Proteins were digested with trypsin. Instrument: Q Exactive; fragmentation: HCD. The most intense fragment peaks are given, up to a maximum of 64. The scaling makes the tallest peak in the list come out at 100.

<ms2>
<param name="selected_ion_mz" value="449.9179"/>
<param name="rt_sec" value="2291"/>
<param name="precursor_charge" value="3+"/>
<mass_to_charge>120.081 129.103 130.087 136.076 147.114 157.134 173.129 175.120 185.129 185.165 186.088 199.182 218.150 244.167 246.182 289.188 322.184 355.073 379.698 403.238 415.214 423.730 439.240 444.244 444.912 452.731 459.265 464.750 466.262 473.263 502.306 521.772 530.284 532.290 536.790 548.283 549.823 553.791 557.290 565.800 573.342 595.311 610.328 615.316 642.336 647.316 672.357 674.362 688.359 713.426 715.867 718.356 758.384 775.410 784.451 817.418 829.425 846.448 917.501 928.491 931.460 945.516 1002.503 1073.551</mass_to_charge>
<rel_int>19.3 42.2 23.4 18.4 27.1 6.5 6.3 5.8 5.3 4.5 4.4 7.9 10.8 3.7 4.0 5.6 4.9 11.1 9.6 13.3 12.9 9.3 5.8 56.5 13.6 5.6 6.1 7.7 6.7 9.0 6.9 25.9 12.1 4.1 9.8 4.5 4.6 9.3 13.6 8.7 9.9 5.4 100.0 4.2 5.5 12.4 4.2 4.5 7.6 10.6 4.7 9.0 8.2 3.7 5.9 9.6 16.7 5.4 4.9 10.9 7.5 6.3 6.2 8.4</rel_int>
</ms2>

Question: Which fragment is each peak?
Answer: 120.081 = immonium F, 129.103 = y1-18, 130.087 = y1-17, 147.114 = y1, 186.088 = internal NA, 218.150 = y2, 289.188 = y3, 322.184 = b5-17^2+, 379.698 = b6-17^2+, 403.238 = y4, 415.214 = b7-17^2+, 423.730 = b7^2+, 444.244 = precursor-17^3+, 464.750 = b8-17^2+, 473.263 = b8^2+, 502.306 = y5, 521.772 = b9-17^2+, 530.284 = b9^2+, 532.290 = internal FRVE, 536.790 = y10^2+, 557.290 = b10-17^2+, 565.800 = b10^2+, 573.342 = y6, 610.328 = y11^2+, 688.359 = y7, 758.384 = b6-17, 775.410 = b6, 817.418 = y8, 829.425 = b7-17, 846.448 = b7, 928.491 = b8-17, 945.516 = b8

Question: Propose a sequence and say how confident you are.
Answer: KFRVEDAVNAAK (99%)

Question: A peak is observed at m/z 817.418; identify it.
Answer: Peak at m/z 817.418, assigned y8: the last 8 residues (EDAVNAAK), charge 1+.